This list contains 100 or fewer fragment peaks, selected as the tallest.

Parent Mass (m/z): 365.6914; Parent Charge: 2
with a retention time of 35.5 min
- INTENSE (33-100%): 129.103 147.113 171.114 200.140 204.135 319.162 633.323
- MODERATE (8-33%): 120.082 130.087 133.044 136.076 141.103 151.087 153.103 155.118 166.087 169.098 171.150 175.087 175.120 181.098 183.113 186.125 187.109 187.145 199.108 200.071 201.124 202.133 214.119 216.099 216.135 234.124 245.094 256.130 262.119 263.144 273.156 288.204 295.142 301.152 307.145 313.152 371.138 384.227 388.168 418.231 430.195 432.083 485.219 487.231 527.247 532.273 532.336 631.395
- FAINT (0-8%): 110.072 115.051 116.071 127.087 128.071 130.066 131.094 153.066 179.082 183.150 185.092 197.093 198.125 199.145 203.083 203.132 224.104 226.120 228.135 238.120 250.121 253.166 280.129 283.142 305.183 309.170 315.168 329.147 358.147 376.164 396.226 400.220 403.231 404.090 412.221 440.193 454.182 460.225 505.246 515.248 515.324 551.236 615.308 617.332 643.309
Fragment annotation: 147.11 y1, 204.14 y2, 319.16 y3, 418.23 y4, 532.27 y5, 633.32 y6, 199.11 b2, 313.15 b3, 412.22 b4, 527.25 b5, 129.10 y1-H2O, 130.09 y1-NH3, 186.13 y2-H2O, 187.11 y2-NH3, 301.15 y3-H2O, 400.22 y4-H2O, 515.25 y5-NH3, 615.31 y6-H2O, 181.10 b2-H2O, 295.14 b3-H2O, 171.11 a2, 384.23 a4, 315.17 int(TNV), 329.15 int(NVD), 430.20 int(TNVD)
Interpretation: PTNVDGK (0.99)
Modified residues: none; Elemental formula: C30H51N9O12; Mass error: +3.5 ppm; Backbone bonds with an ion: 6 of 6; Source protein: Interferon regulatory factor 1 (IRF1, P10914); Residues: 248-254; Organism: Homo sapiens; Observed mass: 729.368 Da; Termini: one end was not made by the enzyme

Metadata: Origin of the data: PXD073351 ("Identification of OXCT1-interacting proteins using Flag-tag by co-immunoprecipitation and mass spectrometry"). The sample was obtained from Homo sapiens. Recorded for this sample: strain: Huh7; material: cells; extract: Flag immunoprecipitate, in-gel trypsin digest. The digestion used trypsin. Instrument used: Q Exactive HF-X. Fragmentation used: HCD.